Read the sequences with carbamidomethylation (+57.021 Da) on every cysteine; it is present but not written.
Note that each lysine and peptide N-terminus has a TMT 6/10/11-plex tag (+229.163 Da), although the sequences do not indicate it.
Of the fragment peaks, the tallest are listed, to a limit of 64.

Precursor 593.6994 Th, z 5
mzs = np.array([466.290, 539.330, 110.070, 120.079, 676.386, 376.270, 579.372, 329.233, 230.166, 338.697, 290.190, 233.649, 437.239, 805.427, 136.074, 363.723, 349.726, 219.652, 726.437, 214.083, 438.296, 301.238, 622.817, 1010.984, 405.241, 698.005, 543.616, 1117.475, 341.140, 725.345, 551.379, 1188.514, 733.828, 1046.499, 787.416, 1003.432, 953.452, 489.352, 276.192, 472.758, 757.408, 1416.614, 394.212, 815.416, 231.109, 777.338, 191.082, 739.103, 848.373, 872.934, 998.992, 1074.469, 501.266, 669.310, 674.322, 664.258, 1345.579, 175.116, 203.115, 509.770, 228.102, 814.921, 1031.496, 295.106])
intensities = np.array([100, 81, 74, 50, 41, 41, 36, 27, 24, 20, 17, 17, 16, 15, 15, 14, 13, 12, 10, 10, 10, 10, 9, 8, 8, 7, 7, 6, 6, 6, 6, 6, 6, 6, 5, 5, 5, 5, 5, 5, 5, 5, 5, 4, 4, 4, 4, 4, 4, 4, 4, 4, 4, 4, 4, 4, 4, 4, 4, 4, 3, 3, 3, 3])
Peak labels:
110.070 → immonium H
120.079 → immonium F
136.074 → immonium Y
230.166 → cleaved tag
233.649 → b2++
290.190 → b3++
295.106 → internal FM(ox)
301.238 → a1
329.233 → b1
338.697 → y3++
341.140 → internal PEN
363.723 → b4++
376.270 → y1
394.212 → y4-H2O++
437.239 → b5++
438.296 → a2
466.290 → b2
472.758 → b6++
501.266 → b7++
509.770 → y6++
539.330 → y2
543.616 → y11+++
551.379 → a3
579.372 → b3
622.817 → y8++
674.322 → y15+++
676.386 → y3
698.005 → y16+++
726.437 → b4
757.408 → y10++
787.416 → y4-H2O
805.427 → y4
814.921 → y11++
815.416 → y11++ 13C
1010.984 → y15++
1046.499 → y16++
Matches:
- VHLFM(ox)AGGYDDRIPENVEHYK - very high
Formula: C128[13C]8H204N32[15N]2O38S | Theoretical neutral mass: 2963.5006 Da | Precursor mass error: -13.5 ppm | Intensity explained: 83% | Backbone bonds with an ion: 15 of 20 | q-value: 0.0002 | Source protein: Alpha-1,3/1,6-mannosyltransferase ALG2 (Alg2, Q9DBE8) | Precursor neutral mass: 2963.461 Da | Stretches of unproven order: G8-D10, R12-I13, P14-E15, N16-V17

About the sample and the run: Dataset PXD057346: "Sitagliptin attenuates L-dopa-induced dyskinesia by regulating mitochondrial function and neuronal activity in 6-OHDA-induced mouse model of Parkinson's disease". Organism(s): Mus musculus. The sample: run type: fraction series; material: striatum; mixed conditions: vehicle + L-dopa and sitagliptin + L-dopa; fraction: fraction 03. Protein digestion was performed with trypsin. MS instrument: Orbitrap Exploris 240 | fragmentation: HCD.